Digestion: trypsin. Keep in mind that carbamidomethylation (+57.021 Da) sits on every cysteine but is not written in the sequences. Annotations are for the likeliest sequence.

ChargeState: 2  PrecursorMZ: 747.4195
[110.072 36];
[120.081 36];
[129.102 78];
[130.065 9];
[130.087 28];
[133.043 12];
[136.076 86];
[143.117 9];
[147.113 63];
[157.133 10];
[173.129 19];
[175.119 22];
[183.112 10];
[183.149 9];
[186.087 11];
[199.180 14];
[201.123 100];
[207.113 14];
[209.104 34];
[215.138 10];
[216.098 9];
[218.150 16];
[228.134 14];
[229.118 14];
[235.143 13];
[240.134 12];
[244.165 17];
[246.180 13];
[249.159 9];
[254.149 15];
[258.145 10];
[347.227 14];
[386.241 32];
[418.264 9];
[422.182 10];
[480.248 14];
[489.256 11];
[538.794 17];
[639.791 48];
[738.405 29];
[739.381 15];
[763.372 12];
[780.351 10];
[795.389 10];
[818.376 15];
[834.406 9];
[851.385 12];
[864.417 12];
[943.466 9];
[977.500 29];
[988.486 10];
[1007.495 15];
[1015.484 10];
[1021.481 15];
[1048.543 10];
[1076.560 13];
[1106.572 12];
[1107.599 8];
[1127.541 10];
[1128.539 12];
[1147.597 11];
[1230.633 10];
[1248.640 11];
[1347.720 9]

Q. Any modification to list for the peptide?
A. No, nothing to report.

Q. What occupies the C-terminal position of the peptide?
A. Lysine, written K.

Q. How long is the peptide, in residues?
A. 14 residues long.

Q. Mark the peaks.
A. 147.113 is y1, 246.180 is y2, 347.227 is y3, 418.264 is y4, 763.372 is b7, 864.417 is b8, 977.500 is b9, 489.256 is b9++, 1076.560 is b10, 538.794 is b10++, 1147.597 is b11, 1248.640 is b12, 1347.720 is b13, 129.102 is y1-H2O, 130.087 is y1-NH3, 480.248 is b9-H2O++, 1230.633 is b12-H2O, 738.405 is precursor-H2O++, 240.134 is internal SIG-H2O, 258.145 is internal SIG, 136.076 is immonium Y

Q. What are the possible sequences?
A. RYASIGDTIVATVK
Reliability: almost certain, 99%